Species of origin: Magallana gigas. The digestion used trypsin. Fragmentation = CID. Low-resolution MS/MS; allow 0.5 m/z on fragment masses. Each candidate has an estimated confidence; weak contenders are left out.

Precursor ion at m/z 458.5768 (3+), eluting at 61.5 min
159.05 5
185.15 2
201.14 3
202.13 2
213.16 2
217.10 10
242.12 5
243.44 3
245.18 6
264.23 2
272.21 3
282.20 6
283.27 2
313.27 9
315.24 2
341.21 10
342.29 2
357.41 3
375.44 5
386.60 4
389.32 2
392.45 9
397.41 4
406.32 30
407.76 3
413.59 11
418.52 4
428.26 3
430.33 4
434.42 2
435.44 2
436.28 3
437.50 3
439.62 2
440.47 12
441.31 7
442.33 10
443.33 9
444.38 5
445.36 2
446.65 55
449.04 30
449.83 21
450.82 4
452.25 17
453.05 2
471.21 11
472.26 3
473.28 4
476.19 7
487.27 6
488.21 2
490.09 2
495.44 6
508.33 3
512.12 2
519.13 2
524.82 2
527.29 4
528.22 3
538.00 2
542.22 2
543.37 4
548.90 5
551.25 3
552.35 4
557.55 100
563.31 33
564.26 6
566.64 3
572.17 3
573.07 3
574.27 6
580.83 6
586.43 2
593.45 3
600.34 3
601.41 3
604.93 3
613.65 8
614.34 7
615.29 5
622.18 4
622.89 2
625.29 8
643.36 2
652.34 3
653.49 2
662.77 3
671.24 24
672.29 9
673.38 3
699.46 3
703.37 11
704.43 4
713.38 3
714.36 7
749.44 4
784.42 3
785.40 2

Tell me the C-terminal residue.
Arginine, written R.

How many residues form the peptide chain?
It has 12 residues.

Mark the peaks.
{"476.19": "y4", "563.31": "y5", "749.44": "y6", "452.25": "y8 2+", "242.12": "b2", "471.21": "b4", "625.29": "b6", "313.27": "b6 2+", "406.32": "b7 2+", "159.05": "Imm-W", "472.26": "b4 isotope", "564.26": "y5 isotope"}

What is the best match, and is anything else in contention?
IQTQPGWSSTLR
Assignment confidence: almost certain
Other contenders: none in contention